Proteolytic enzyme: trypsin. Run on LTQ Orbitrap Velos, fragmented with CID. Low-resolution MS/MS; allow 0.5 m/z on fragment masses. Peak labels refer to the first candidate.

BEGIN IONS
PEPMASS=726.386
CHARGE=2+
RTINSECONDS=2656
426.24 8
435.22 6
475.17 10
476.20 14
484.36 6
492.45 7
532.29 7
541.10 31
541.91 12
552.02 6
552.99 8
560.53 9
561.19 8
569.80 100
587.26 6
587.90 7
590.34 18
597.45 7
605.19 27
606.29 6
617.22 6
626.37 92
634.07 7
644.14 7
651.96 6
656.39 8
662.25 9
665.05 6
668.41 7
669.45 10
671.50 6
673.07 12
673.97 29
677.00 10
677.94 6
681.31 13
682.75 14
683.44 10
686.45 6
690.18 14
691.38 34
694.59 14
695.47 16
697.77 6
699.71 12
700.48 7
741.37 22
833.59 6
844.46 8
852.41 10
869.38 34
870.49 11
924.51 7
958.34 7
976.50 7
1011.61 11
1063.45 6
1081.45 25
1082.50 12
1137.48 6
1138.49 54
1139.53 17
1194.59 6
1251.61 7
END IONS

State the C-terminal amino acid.
R, arginine.

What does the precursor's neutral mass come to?
Mass (neutral) 1450.757 Da, computed as (m/z − 1.00728) × 2.

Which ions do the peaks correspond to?
* 476.20 = y3
* 605.19 = y4
* 741.37 = y5
* 869.38 = y6
* 435.22 = y6²⁺
* 1081.45 = y8
* 541.10 = y8²⁺
* 1138.49 = y9
* 569.80 = y9²⁺
* 1251.61 = y10
* 626.37 = y10²⁺
* 682.75 = y11²⁺
* 976.50 = b9
* 1139.53 = b10
* 587.26 = y4-H2O
* 852.41 = y6-NH3
* 1063.45 = y8-H2O
* 673.97 = y11-H2O²⁺
* 606.29 = y4 M+1
* 870.49 = y6 M+1
* 1082.50 = y8 M+1

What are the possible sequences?
SLIGPDQK(+8.01)EYQR(+10.01)
Estimated probability: 0.99